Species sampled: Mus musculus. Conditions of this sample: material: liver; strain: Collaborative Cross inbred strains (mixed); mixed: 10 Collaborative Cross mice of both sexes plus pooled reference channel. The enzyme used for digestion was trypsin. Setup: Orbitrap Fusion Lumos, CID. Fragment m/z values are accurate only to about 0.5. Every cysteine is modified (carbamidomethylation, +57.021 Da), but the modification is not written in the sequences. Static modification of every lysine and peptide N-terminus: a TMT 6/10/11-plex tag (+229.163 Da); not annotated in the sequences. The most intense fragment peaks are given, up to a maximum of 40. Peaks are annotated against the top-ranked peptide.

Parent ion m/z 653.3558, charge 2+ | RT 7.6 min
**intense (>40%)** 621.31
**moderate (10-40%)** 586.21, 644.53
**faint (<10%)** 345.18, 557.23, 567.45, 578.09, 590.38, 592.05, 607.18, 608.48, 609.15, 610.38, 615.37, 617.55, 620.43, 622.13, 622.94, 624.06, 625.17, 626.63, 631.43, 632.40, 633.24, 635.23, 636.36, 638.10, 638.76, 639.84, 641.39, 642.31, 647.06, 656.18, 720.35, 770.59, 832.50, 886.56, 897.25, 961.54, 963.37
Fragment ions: 345.18 [y3]; 621.31 [y5]; 720.35 [y6]; 963.37 [y8]; 586.21 [b3]; 961.54 [b6]; 644.53 [prec-H2O^2+]; 622.13 [y5 isotope]
ID: IQDVM[+15.9949]EGLR
Match probability: 95%
Lower-ranked matches: none
Monoisotopic mass: 1304.6961 Da
Backbone bonds with an ion: 4 of 8
Precursor neutral mass: 1304.697 Da
Stretches of unproven order: Q2-D3, M5-E6, G7-R9